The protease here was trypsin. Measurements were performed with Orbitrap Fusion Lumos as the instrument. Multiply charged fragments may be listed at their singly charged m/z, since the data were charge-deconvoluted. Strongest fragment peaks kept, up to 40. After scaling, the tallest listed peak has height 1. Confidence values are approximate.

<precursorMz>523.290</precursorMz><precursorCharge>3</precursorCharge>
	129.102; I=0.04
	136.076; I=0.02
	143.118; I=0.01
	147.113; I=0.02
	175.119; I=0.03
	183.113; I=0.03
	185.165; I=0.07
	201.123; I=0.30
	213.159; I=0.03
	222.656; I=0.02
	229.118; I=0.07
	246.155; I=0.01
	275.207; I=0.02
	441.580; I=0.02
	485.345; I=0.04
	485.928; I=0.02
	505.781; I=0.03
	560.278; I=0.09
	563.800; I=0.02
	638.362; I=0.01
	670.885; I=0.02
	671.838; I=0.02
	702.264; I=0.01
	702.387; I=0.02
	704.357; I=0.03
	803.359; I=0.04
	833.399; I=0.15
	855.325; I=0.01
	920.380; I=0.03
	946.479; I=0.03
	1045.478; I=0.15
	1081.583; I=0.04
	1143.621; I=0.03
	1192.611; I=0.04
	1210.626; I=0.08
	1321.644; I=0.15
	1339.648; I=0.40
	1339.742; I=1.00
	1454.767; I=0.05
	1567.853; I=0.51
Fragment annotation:
175.119 y1
222.656 y3 2+
702.387 y5
1143.621 y9
1339.742 y11
1454.767 y12
229.118 b2
563.800 y9-NH3 2+
201.123 a2
1567.853 parent
185.165 internal-VI-CO
213.159 internal-VI
638.362 internal-PVIGRD
Top candidate: LDPVIGRDEEIRR (0.99)
Modified residues: none
Monoisotopic mass: 1566.8478 Da
Bonds covered: 6 of 12
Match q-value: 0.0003
Precursor neutral mass: 1566.848 Da